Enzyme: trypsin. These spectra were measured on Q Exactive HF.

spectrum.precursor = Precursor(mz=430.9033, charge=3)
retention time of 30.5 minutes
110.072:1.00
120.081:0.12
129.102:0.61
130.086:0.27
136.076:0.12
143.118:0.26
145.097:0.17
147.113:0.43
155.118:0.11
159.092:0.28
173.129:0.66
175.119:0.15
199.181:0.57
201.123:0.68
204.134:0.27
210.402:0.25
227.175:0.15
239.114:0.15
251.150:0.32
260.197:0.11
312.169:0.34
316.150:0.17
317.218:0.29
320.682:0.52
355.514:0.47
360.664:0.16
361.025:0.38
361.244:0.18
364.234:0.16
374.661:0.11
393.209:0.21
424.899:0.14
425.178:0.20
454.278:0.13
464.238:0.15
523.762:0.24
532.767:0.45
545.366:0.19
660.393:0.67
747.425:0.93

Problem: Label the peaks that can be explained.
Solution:
147.113	y(1)
204.134	y(2)
317.218	y(3)
454.278	y(4)
320.682	y(5)^2
464.238	y(8)^2
532.767	y(9)^2
355.514	y(9)^3
393.209	y(10)^3
227.175	b(2)
364.234	b(3)
129.102	y(1)-H2O
130.086	y(1)-NH3
312.169	y(5)-NH3^2
523.762	y(9)-H2O^2
199.181	a(2)
424.899	prec-H2O^3
239.114	internal-HT
251.150	internal-LH
425.178	internal-HTAD
110.072	H immonium
159.092	W immonium

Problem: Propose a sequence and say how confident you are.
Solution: ILHTADWHLGK
Chance of being right: 0.99